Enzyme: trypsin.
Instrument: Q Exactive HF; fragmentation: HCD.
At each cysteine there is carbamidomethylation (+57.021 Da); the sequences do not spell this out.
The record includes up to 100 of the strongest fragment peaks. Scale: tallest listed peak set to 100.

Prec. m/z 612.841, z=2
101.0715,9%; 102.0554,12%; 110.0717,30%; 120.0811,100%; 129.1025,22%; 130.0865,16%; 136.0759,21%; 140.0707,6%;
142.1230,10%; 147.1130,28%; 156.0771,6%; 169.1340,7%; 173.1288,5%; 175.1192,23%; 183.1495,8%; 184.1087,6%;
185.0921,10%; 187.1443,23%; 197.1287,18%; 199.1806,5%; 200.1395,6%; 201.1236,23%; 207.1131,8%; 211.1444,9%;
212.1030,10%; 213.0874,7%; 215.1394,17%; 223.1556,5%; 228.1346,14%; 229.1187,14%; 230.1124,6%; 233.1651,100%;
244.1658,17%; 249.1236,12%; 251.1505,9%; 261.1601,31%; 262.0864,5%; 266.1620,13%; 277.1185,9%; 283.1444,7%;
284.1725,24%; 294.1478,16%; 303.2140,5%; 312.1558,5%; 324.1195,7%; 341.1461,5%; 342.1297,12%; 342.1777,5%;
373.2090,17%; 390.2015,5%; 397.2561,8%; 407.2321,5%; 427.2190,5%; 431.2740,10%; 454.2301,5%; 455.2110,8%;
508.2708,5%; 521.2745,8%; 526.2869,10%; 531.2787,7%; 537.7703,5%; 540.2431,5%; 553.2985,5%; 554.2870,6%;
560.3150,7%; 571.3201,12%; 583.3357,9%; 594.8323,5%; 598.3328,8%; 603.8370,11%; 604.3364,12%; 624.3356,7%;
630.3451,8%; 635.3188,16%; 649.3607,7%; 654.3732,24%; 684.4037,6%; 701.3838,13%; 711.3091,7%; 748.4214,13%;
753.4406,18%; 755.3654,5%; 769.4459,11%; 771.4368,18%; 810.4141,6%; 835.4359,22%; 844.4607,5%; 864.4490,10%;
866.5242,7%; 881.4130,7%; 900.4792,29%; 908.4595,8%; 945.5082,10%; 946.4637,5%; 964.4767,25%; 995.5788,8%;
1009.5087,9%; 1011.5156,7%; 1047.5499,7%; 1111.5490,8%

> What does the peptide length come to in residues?
Peptide length = 10 residues.

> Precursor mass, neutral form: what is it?
1223.667 Da; that is (m/z − 1.00728) times 2.

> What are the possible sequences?
QTELVAWLHK
Match probability: 0.99
Other possibilities: -

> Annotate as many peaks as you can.
101.0715 = a1; 102.0554 = imm. E; 110.0717 = imm. H; 129.1025 = y1-H2O; 130.0865 = y1-NH3; 147.1130 = y1; 212.1030 = b2-H2O; 213.0874 = b2-NH3; 230.1124 = b2; 266.1620 = y2-H2O; 284.1725 = y2; 341.1461 = b3-H2O; 342.1297 = b3-NH3; 397.2561 = y3; 454.2301 = b4-H2O; 455.2110 = b4-NH3; 508.2708 = int. AWLH; 531.2787 = b9-NH3²⁺; 553.2985 = b5-H2O; 554.2870 = b5-NH3; 583.3357 = y4; 603.8370 = prec-H2O²⁺; 604.3364 = prec-H2O²⁺+i; 624.3356 = b6-H2O; 654.3732 = y5; 753.4406 = y6; 810.4141 = b7-H2O; 866.5242 = y7

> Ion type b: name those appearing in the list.
b2.

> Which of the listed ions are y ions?
y1, y2, y3, y4, y5, y6 and y7.

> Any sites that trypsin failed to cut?
No, none.